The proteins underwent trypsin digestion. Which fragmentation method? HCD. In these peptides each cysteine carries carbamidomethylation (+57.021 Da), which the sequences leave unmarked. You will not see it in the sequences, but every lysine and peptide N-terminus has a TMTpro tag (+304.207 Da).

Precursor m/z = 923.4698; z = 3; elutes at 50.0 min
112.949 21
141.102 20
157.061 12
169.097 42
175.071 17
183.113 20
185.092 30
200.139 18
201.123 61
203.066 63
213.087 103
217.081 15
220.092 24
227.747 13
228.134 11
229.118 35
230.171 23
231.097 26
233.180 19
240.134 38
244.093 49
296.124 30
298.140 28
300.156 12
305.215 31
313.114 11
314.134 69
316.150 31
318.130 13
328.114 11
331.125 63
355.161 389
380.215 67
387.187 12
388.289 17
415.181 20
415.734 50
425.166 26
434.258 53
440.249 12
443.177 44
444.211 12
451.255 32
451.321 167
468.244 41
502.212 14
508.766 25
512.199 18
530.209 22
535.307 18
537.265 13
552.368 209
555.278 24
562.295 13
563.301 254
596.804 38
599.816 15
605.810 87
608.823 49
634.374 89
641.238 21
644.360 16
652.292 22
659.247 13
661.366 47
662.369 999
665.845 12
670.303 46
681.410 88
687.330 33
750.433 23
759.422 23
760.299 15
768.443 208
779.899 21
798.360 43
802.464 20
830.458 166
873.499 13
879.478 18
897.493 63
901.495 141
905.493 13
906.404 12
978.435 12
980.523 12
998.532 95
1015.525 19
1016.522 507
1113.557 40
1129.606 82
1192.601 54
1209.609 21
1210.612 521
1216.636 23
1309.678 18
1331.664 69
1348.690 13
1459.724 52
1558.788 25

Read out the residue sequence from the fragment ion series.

The precursor appears at m/z 923.4698 with charge 3+; its neutral mass is 2767.388 Da.

We read the y series from the C-terminus, starting from water plus a proton (19.018):
y1 451.321: +432.303 = K(+304.21)
y2 552.368: +101.047 = T
y3 681.410: +129.042 = E
y4 768.443: +87.033 = S
y5 897.493: +129.050 = E
y6 998.532: +101.039 = T
y7 1113.557: +115.025 = D
y8 1210.612: +97.055 = P
y9 1309.678: +99.066 = V
Remainder from the last y ion to MH+: 1458.72 = a gap, not read here

Beginning at a proton (1.007), read the b ions from the N-terminus:
b1 434.258: +433.251 = E with the terminal +304.21
b2 563.301: +129.043 = E
b3 662.369: +99.068 = V
b4 759.422: +97.053 = P
b5 830.458: +71.036 = A
b6 901.495: +71.037 = A
b7 1016.522: +115.027 = D
b8 1129.606: +113.084 = L/I
b9 1216.636: +87.030 = S
b10 1331.664: +115.028 = D
b11 1459.724: +128.060 = Q
b12 1558.788: +99.064 = V

The matched peptide is EEVPAADLSDQVPDTESETK, calculated mass 2767.390 Da. Telling L from I takes more than these masses.

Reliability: 0.99
Peak identities: b3 (662.369) | y8 (1210.612) | b7 (1016.522) | int PAAD (355.161) | b2 (563.301) | y2 (552.368) | y4 (768.443) | y1 (451.321) | b5 (830.458) | b6 (901.495) | int PD (213.087) | y6 (998.532) | a3 (634.374) | y3 (681.410) | y8++ (605.810) | b8 (1129.606) | b10 (1331.664) | int PDT (314.134) | y5 (897.493) | int SD (203.066) | int SDQ (331.125) | int LS (201.123) | y8-H2O (1192.601) | b1 (434.258) | b11 (1459.724) | int DQ (244.093) | int PDTE (443.177) | int PA (169.097) | int PAADL (468.244) | y7 (1113.557) | y8-H2O++ (596.804) | int PAA (240.134) | int EV (229.118) | int DLS (316.150) | whole tag (305.215) | int PDT-H2O (296.124) | int PD-CO (185.092) | int DLS-H2O (298.140) | int TE (231.097) | b12 (1558.788) | int PAADLS (555.278) | b4 (759.422) | b9 (1216.636) | y4-H2O (750.433) | int PDTES (530.209) | a5 (802.464) | int PA-CO (141.102) | int LS-H2O (183.113) | y5-H2O (879.478) | y9 (1309.678) | a2 (535.307) | int QV-CO (200.139) | int SD-CO (175.071) | b3-H2O (644.360) | int DT (217.081) | a6 (873.499) | int TES (318.130) | int LSDQ (444.211) | y6-H2O (980.523) | int ADLS (387.187) | int ADL (300.156) | int QV (228.134) | int SDQ-H2O (313.114)